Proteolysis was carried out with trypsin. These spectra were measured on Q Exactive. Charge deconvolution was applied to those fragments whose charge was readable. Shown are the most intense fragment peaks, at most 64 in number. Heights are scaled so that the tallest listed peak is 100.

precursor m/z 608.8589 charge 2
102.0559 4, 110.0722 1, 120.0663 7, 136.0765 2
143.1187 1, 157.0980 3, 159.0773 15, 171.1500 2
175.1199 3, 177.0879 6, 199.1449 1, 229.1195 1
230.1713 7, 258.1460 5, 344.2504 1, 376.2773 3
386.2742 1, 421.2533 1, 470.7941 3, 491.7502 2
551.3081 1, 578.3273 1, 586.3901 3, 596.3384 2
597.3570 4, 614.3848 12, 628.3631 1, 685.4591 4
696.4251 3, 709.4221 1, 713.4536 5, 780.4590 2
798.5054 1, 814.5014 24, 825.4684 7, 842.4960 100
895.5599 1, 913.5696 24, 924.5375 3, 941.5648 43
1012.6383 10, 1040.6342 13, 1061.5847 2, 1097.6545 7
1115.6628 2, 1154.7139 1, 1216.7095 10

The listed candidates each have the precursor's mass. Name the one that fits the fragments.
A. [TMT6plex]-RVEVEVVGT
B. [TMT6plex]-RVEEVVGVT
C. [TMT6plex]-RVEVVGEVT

A, that is, [TMT6plex]-RVEVEVVGT.

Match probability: 99%
Peaks accounted for: 120.0663 y1 +T, 177.0879 y2 +G, 386.2742 b1 +[TMT6plex]-R, 614.3848 b3 +VE, 713.4536 b4 +V, 842.4960 b5 +E, 941.5648 b6 +V, 1040.6342 b7 +V, 1097.6545 b8 +G, 102.0559 y1-H2O, 159.0773 y2-H2O, 258.1460 y3-H2O, 597.3570 b3-NH3, 696.4251 b4-NH3, 825.4684 b5-NH3, 924.5375 b6-NH3, 586.3901 a3, 685.4591 a4, 814.5014 a5, 913.5696 a6, 1012.6383 a7, 1216.7095 p, 157.0980 int(VG), 171.1500 int(VV-CO), 199.1449 int(VV), 229.1195 int(VE), 230.1713 tag ion